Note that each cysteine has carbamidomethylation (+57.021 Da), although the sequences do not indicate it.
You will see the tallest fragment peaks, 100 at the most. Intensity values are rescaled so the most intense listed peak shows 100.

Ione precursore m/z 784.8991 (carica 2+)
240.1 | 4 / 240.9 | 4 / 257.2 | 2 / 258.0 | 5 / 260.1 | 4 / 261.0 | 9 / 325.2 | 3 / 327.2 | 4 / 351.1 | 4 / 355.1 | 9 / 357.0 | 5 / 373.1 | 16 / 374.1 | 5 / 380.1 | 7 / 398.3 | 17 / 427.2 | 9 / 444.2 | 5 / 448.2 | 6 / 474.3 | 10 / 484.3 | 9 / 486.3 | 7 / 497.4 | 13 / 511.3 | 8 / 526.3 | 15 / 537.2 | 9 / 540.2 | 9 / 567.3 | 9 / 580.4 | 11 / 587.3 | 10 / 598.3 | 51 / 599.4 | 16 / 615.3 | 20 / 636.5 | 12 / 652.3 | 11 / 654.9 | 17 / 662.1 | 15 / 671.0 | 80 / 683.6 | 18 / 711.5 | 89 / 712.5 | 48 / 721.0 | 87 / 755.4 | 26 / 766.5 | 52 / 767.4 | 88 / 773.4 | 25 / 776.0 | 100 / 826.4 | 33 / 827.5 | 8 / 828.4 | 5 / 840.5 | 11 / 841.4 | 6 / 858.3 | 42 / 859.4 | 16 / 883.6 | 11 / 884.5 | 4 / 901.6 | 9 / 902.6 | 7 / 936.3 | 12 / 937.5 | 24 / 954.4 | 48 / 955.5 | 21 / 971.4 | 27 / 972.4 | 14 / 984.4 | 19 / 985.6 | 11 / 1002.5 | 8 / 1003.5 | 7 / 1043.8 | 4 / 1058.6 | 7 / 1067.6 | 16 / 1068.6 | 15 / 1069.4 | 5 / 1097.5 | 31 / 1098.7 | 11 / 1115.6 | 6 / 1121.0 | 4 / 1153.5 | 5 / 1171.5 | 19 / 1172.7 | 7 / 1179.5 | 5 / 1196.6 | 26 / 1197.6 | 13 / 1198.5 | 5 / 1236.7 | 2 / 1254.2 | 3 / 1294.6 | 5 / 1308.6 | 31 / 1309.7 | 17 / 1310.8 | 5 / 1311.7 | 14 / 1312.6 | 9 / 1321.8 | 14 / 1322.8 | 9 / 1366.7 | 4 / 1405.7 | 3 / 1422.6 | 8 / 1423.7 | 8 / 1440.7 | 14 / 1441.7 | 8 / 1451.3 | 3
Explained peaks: 261.0 = y3 | 398.3 = y4 | 511.3 = y5 | 598.3 = y6 | 711.5 = y7 | 826.4 = y8 | 954.4 = y9 | 1067.6 = y10 | 1196.6 = y11 | 1311.7 = y12 | 1440.7 = y13 | 721.0 = y13^2+ | 258.0 = b2 | 373.1 = b3 | 615.3 = b5 | 858.3 = b7 | 971.4 = b8 | 1058.6 = b9 | 1171.5 = b10 | 1308.6 = b11 | 654.9 = b11^2+ | 380.1 = y4-H2O | 580.4 = y6-H2O | 937.5 = y9-NH3 | 1179.5 = y11-NH3 | 1294.6 = y12-NH3 | 1423.7 = y13-NH3 | 240.1 = b2-H2O | 355.1 = b3-H2O | 1153.5 = b10-H2O | 1405.7 = b13-NH3 | 587.3 = a5 | 776.0 = prec-H2O^2+ | 374.1 = b3 isotope | 599.4 = y6 isotope | 712.5 = y7 isotope | 827.5 = y8 isotope | 859.4 = b7 isotope | 955.5 = y9 isotope | 972.4 = b8 isotope | 1172.7 = b10 isotope | 1197.6 = y11 isotope | 1309.7 = b11 isotope | 1312.6 = y12 isotope | 1441.7 = y13 isotope
Peptide call: KEDEIQDISLHGGK (prob. 99%)
PTMs: none; Formula: C66H109N19O25; Theoretical neutral mass: 1567.7842 Da; Cleavages seen: 11 of 13; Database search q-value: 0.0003; Protein's organism: Homo sapiens; Neutral mass: 1567.784 Da; Residues whose order the peaks leave open: G12-K14

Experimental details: Biological source: Homo sapiens. Experimental condition: strain: MCF-7; material: cells; extract: immunoprecipitate, in-gel trypsin digest. Proteins were digested with trypsin. Fragment m/z values are accurate only to about 0.5.